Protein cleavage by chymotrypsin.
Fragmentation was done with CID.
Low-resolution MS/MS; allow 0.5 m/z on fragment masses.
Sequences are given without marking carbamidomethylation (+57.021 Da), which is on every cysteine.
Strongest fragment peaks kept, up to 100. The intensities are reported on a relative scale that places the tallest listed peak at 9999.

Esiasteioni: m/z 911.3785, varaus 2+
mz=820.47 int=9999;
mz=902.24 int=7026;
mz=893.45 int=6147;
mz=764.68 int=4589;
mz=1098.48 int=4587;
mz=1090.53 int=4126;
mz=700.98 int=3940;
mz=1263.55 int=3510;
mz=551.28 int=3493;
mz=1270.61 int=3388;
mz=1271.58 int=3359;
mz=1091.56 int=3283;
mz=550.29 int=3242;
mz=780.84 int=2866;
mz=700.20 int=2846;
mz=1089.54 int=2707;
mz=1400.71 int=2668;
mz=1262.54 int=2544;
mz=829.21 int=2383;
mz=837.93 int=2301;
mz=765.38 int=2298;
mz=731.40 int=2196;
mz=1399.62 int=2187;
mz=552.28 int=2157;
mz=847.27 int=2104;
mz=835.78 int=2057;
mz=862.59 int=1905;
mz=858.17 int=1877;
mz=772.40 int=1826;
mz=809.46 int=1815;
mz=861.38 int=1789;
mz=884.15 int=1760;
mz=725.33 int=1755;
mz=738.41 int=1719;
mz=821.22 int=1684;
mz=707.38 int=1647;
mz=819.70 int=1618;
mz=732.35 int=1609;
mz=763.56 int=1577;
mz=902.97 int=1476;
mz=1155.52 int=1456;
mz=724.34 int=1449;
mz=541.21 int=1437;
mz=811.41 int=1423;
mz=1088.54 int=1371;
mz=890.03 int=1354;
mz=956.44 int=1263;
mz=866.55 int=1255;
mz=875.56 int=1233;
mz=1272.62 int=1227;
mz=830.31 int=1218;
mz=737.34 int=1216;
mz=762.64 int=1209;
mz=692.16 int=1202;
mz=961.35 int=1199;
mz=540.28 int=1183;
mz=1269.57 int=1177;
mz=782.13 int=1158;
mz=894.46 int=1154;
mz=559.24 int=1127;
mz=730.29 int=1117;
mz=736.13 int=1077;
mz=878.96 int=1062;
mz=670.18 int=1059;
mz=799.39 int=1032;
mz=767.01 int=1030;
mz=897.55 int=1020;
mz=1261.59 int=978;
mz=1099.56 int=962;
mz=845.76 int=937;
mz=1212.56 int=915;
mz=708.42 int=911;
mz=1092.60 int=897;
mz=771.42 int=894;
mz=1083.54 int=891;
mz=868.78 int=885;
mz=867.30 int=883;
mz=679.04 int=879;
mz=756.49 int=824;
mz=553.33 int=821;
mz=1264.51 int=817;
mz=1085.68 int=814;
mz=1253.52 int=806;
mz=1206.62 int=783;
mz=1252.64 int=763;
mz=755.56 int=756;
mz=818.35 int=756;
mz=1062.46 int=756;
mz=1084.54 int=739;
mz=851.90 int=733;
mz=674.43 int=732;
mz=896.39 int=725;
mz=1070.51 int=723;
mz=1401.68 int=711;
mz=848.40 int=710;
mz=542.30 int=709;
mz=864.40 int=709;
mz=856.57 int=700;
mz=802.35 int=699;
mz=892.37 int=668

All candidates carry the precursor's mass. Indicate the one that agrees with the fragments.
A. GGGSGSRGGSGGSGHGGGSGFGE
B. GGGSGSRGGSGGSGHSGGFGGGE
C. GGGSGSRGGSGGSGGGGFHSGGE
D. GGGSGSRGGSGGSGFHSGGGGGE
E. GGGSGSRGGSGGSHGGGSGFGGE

Which one? E, GGGSGSRGGSGGSHGGGSGFGGE. For the b and y ions, the match counts are 15 for A, 12 for B, 11 for C, 10 for D and 18 for E.

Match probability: 99%
Fragment annotation:
- 724.34: y9
- 861.38: y10
- 1062.46: y13
- 1206.62: y15
- 1263.55: y16
- 559.24: b7
- 961.35: b13
- 1098.48: b14
- 1155.52: b15
- 1212.56: b16
- 1269.57: b17
- 541.21: b7-H2O
- 799.39: b11-H2O
- 1252.64: b17-NH3
- 1070.51: a14
- 902.24: prec-H2O(2+)
- 1099.56: b14+i
- 1264.51: y16+i